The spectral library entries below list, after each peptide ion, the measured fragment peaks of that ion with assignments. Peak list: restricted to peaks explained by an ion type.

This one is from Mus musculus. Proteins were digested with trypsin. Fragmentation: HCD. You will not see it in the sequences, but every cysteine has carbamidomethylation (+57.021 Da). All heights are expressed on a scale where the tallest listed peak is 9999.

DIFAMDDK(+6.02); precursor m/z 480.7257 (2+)
120.081 (3440) "immonium F",
135.122 (1695) "y1-H2O",
136.106 (582) "y1-NH3",
153.133 (1417) "y1",
191.118 (443) "int. FA-CO",
201.123 (9999) "a2",
219.113 (1178) "int. FA",
229.118 (591) "b2",
268.160 (2418) "y2",
383.187 (635) "y3",
514.228 (1158) "y4",
585.263 (391) "y5",
732.332 (691) "y6"
Confidence: 99%

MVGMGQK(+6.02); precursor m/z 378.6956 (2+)
101.071 (513) "immonium Q",
104.053 (6313) "immonium M",
129.102 (1109) "int. VG-CO",
135.122 (2907) "y1-H2O",
136.107 (935) "y1-NH3",
153.133 (1765) "y1",
157.097 (107) "int. VG",
158.093 (188) "int. GQ-CO",
161.074 (1142) "int. GM-CO",
186.087 (1025) "int. GQ",
189.069 (2066) "int. GM",
203.121 (9999) "a2",
231.116 (615) "b2",
246.091 (452) "int. GMG",
263.181 (550) "y2-H2O",
264.165 (878) "y2-NH3",
281.191 (356) "y2",
288.137 (333) "b3",
321.186 (815) "y3-NH3",
338.213 (2047) "y3",
374.150 (550) "int. GMGQ",
452.227 (120) "y4-NH3",
469.253 (649) "y4",
509.248 (315) "y5-NH3",
526.275 (4643) "y5",
625.344 (1792) "y6"
Confidence: 99%

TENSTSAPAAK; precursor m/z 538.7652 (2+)
102.055 (901) "immonium E",
129.102 (2040) "y1-H2O",
130.086 (1507) "y1-NH3",
141.066 (278) "int. SA-H2O",
141.102 (340) "int. AP-CO",
147.113 (1583) "y1",
159.077 (635) "int. SA",
169.097 (1070) "int. AP",
174.088 (500) "int. NS-CO",
200.140 (533) "y2-H2O",
201.124 (584) "y2-NH3",
202.082 (980) "int. NS",
203.103 (9999) "a2",
213.087 (481) "b2-H2O",
218.150 (1919) "y2",
226.082 (506) "int. EN-H2O",
231.098 (5205) "b2",
240.134 (1778) "int. APA",
244.093 (290) "int. EN",
258.109 (296) "int. STS-H2O",
276.119 (857) "int. STS",
289.187 (698) "y3",
311.171 (271) "int. APAA",
327.129 (302) "b3-H2O",
327.166 (234) "int. SAPA",
345.141 (400) "b3",
368.229 (546) "y4-H2O",
386.240 (9809) "y4",
457.277 (1586) "y5",
516.195 (404) "b5-NH3",
544.309 (2885) "y6",
645.357 (2098) "y7",
714.378 (217) "y8-H2O",
732.389 (1709) "y8",
828.420 (278) "y9-H2O",
829.406 (607) "y9-NH3",
846.432 (2807) "y9"
Confidence: 99%